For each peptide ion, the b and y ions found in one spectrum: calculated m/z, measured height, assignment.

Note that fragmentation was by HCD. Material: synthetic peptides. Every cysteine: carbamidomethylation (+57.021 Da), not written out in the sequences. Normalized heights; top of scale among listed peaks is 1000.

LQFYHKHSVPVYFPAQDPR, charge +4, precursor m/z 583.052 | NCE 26
175.119; 30 <y(1)>
242.150; 90 <b(2)>
272.172; 1000 <y(2)>
342.177; 280 <y(6)²⁺>
387.199; 20 <y(3)>
389.218; 30 <b(3)>
415.711; 40 <y(7)²⁺>
500.598; 20 <b(12)³⁺>
515.257; 150 <y(4)>
549.621; 20 <b(13)³⁺>
570.801; 40 <b(9)²⁺>
586.294; 150 <y(5)>
619.327; 20 <b(10)²⁺>
644.838; 20 <y(11)²⁺>
668.862; 330 <b(11)²⁺>
683.347; 830 <y(6)>
689.341; 20 <b(5)>
750.393; 850 <b(12)²⁺>
823.928; 450 <b(13)²⁺>
830.416; 40 <y(7)>
907.972; 20 <b(15)²⁺>
1140.595; 40 <b(9)>

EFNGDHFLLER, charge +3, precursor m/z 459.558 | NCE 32
175.119; 500 <y(1)>
209.126; 52 <y(3)²⁺>
277.118; 31 <b(2)>
304.162; 312 <y(2)>
407.732; 688 <y(6)²⁺>
417.246; 698 <y(3)>
465.246; 115 <y(7)²⁺>
493.756; 438 <y(8)²⁺>
530.330; 833 <y(4)>
550.778; 490 <y(9)²⁺>
624.312; 62 <y(10)²⁺>
677.398; 1000 <y(5)>
814.457; 146 <y(6)>
929.484; 21 <y(7)>
986.505; 31 <y(8)>

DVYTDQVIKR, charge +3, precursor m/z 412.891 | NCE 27
175.119; 140 <y(1)>
215.103; 160 <b(2)>
303.214; 80 <y(2)>
322.216; 60 <y(5)²⁺>
379.730; 170 <y(6)²⁺>
416.298; 170 <y(3)>
430.253; 500 <y(7)²⁺>
511.785; 1000 <y(8)²⁺>
515.366; 170 <y(4)>
643.425; 180 <y(5)>
758.452; 440 <y(6)>
859.500; 180 <y(7)>

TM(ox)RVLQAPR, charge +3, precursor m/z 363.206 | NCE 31
136.589; 50 <y(2)²⁺>
172.108; 20 <y(3)²⁺>
175.119; 790 <y(1)>
203.099; 40 <b(3)²⁺>
252.634; 110 <b(4)²⁺>
272.172; 760 <y(2)>
343.209; 810 <y(3)>
405.191; 320 <b(3)>
420.264; 490 <y(7)²⁺>
471.267; 1000 <y(4)>
493.782; 260 <y(8)²⁺>
504.260; 320 <b(4)>
584.352; 250 <y(5)>
617.344; 210 <b(5)>
683.420; 140 <y(6)>
745.403; 40 <b(6)>

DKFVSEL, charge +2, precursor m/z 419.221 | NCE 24
132.102; 1000 <y(1)>
244.129; 100 <b(2)>
261.145; 60 <y(2)>
289.153; 10 <b(5)²⁺>
348.177; 200 <y(3)>
353.674; 30 <b(6)²⁺>
391.198; 80 <b(3)>
490.266; 390 <b(4)>
577.298; 160 <b(5)>
594.313; 40 <y(5)>
706.341; 490 <b(6)>

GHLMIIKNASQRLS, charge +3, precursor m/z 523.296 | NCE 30
106.050; 108 <y(1)>
110.071; 43 <immonium H>
195.088; 1000 <b(2)>
308.172; 398 <b(3)>
375.235; 32 <y(3)>
388.206; 21 <y(7)²⁺>
397.241; 11 <b(7)²⁺>
439.212; 226 <b(4)>
452.254; 215 <y(8)²⁺>
454.263; 65 <b(8)²⁺>
489.781; 43 <b(9)²⁺>
503.294; 97 <y(4)>
508.796; 140 <y(9)²⁺>
552.296; 387 <b(5)>
565.338; 118 <y(10)²⁺>
590.326; 365 <y(5)>
630.858; 365 <y(11)²⁺>
661.363; 355 <y(6)>
665.380; 204 <b(6)>
675.377; 11 <b(12)²⁺>
687.400; 559 <y(12)²⁺>
731.919; 97 <b(13)²⁺>
775.406; 559 <y(7)>
793.475; 21 <b(7)>
903.501; 140 <y(8)>
1016.585; 43 <y(9)>
1129.669; 11 <y(10)>

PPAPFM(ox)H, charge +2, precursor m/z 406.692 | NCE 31
156.077; 750 <y(1)>
195.113; 140 <b(2)>
266.150; 210 <b(3)>
274.120; 160 <y(4)²⁺>
303.112; 260 <y(2)>
358.165; 230 <y(6)²⁺>
363.203; 70 <b(4)>
450.181; 140 <y(3)>
510.271; 230 <b(5)>
547.233; 1000 <y(4)>
618.270; 250 <y(5)>
657.307; 60 <b(6)>
715.323; 210 <y(6)>

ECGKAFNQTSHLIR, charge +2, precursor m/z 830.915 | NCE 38
175.119; 790 <y(1)>
288.203; 160 <y(2)>
290.081; 160 <b(2)>
401.287; 190 <y(3)>
538.346; 170 <y(4)>
625.378; 260 <y(5)>
657.867; 120 <y(11)²⁺>
726.426; 320 <y(6)>
766.394; 180 <y(13)²⁺>
854.484; 250 <y(7)>
968.527; 550 <y(8)>
1115.596; 880 <y(9)>
1186.633; 1000 <y(10)>
1371.749; 160 <y(12)>

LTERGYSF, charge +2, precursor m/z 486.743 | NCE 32
166.086; 930 <y(1)>
215.139; 100 <b(2)>
253.118; 280 <y(2)>
500.283; 70 <b(4)>
557.304; 80 <b(5)>
629.304; 100 <y(5)>
720.367; 360 <b(6)>
758.347; 610 <y(6)>
807.400; 350 <b(7)>
859.394; 1000 <y(7)>

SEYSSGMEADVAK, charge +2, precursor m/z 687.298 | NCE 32
147.113; 100 <y(1)>
217.082; 1000 <b(2)>
218.150; 130 <y(2)>
317.218; 150 <y(3)>
380.145; 180 <b(3)>
382.186; 20 <y(7)²⁺>
432.245; 130 <y(4)>
467.177; 50 <b(4)>
503.282; 180 <y(5)>
579.261; 30 <y(11)²⁺>
632.325; 210 <y(6)>
763.365; 140 <y(7)>
820.387; 480 <y(8)>
907.419; 660 <y(9)>
994.451; 910 <y(10)>
1157.514; 470 <y(11)>